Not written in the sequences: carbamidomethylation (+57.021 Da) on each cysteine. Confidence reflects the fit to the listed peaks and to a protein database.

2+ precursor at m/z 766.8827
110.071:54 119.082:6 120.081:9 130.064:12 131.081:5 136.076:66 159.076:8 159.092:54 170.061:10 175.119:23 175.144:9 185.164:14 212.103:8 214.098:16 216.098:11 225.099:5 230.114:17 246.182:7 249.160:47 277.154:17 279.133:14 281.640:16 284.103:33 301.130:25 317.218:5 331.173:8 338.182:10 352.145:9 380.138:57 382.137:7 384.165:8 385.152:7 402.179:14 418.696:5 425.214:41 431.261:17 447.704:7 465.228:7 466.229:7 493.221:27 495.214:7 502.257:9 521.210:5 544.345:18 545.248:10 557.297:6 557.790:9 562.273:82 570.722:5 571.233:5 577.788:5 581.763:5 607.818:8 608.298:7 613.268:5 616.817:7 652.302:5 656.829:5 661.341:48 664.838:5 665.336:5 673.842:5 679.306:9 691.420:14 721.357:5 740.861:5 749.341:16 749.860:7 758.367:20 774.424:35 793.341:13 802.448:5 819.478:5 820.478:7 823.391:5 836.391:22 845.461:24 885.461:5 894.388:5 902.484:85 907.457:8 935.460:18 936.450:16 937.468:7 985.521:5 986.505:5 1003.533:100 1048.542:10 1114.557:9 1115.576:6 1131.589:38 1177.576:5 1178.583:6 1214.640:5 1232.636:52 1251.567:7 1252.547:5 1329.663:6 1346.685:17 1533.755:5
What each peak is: y1 = 175.12, y2 = 338.18, y3 = 425.21, y4 = 562.27, y5 = 661.34, y6 = 774.42, y7 = 845.46, y8 = 902.48, y9 = 1003.53, y10 = 1131.59, y11 = 1232.64, y11(2+) = 616.82, y12 = 1346.69, y12(2+) = 673.84, b2 = 301.13, b3 = 402.18, y4-17 = 545.25, y8-17 = 885.46, y9-18 = 985.52, y9-17 = 986.51, y10-17 = 1114.56, y10-18(2+) = 557.30, y10-17(2+) = 557.79, y11-18(2+) = 607.82, y12-17 = 1329.66, y12-18(2+) = 664.84, y12-17(2+) = 665.34, b2-17 = 284.10, b3-18 = 384.17, b3-17 = 385.15, b5-18 = 613.27, b11-18 = 1177.58, parent-17(2+) = 758.37, int TG-28 = 131.08, int TG = 159.08, int TQ-18 = 212.10, int NT = 216.10, int HS = 225.10, int TQ = 230.11, imm(H) = 110.07, imm(Y) = 136.08, imm(W) = 159.09, b11-18 isotope = 1178.58
Top candidate: WNTQTGALVHSYR, probability 99%
Modified residues: none | Elemental formula: C68H101N21O20 | Calculated monoisotopic mass: 1531.7532 Da | Intensity explained: 62% | Protein: F-box-like/WD repeat-containing protein TBL1XR1 (Tbl1xr1, Q8BHJ5) | Organism: Mus musculus | Specificity: one end was not made by the enzyme | Order not shown by the fragments: none

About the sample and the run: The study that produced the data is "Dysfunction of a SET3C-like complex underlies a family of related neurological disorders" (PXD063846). Sample origin: Mus musculus. Conditions of this sample: strain: Flp-In T-REx 293; material: cells; genotype: TBLR1 knockout; treatment: bait: wild-type TBLR1-mCherry. The proteins were cleaved with trypsin. MS/MS fragmentation: HCD.